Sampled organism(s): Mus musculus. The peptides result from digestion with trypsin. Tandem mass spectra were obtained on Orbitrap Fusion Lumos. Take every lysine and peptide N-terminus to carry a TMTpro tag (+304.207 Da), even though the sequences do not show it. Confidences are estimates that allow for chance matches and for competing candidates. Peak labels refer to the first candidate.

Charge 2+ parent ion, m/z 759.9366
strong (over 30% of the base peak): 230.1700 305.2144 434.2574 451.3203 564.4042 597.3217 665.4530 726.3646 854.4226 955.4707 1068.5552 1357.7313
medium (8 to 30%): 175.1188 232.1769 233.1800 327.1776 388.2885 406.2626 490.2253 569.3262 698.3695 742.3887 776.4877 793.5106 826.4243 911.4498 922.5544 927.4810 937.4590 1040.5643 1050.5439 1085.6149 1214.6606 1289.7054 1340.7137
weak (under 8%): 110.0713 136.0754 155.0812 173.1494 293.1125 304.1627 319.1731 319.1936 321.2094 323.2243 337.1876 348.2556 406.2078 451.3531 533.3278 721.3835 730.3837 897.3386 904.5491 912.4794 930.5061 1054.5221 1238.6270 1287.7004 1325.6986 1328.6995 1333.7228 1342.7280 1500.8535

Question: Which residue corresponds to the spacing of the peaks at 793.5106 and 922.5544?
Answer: The match is glutamate (E): gap 129.0438, residue mass 129.0426.

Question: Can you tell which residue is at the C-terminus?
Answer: K, that is, lysine.

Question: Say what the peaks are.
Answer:
136.0754: immonium Y
293.1125: int. YE
305.2144: whole tag
406.2626: a(1)
434.2574: b(1)
451.3203: y(1)
564.4042: y(2)
569.3262: a(2)
597.3217: b(2)
665.4530: y(3)
698.3695: a(3)
726.3646: b(3)
776.4877: y(4)-NH3
793.5106: y(4)
826.4243: a(4)
854.4226: b(4)
904.5491: y(5)-H2O
922.5544: y(5)
927.4810: a(5)
937.4590: b(5)-H2O
955.4707: b(5)
1040.5643: a(6)
1050.5439: b(6)-H2O
1068.5552: b(6)
1085.6149: y(6)

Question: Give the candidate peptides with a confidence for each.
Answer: {"EYEQTLK": "99%"}